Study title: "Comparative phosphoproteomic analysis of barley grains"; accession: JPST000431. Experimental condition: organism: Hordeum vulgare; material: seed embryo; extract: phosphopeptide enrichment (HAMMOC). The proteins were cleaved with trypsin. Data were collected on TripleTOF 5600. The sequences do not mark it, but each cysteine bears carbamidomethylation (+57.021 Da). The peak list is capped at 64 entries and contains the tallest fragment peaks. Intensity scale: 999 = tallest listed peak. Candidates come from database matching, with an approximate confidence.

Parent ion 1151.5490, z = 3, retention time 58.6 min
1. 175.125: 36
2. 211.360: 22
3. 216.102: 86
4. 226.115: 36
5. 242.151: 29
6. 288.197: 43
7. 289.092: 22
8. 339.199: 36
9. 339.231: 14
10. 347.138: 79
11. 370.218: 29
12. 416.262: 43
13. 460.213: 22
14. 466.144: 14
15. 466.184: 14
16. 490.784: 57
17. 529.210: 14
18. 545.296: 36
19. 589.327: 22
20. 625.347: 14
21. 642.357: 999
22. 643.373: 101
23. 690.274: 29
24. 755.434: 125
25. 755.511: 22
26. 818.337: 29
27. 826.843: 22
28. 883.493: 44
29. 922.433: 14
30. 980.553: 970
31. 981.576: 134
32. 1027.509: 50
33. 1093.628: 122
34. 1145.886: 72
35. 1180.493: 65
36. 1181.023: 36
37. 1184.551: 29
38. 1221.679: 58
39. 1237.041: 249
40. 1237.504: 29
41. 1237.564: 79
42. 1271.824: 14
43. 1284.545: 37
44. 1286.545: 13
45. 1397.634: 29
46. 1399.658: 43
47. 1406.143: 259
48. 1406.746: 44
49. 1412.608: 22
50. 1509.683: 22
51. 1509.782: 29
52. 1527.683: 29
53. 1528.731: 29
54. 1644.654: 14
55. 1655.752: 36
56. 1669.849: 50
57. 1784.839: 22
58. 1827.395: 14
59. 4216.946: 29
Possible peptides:
* SQMLQQSSCHVLQQQCCQQLPQIPEQIR	favoured
* SQMLQQSSCHVLQQQCCQQLPQIPEQLR	outside chance
These differ only by I and L, which have the same mass.
Peak identities for the leading candidate:
416.262: y_3
545.296: y_4
642.357: y_5
755.434: y_6
883.493: y_7
980.553: y_8
490.784: y_8^2
1093.628: y_9
1221.679: y_10
1509.782: y_12
1027.509: y_16^2
216.102: b_2
347.138: b_3
1286.545: b_11
1399.658: b_12
1527.683: b_13
1655.752: b_14
1180.493: b_19^2
1237.041: b_20^2
1406.143: b_23^2
1509.683: b_13-H2O
1397.634: b_23-NH3^2
1145.886: precursor-NH3^3
242.151: internal-LQ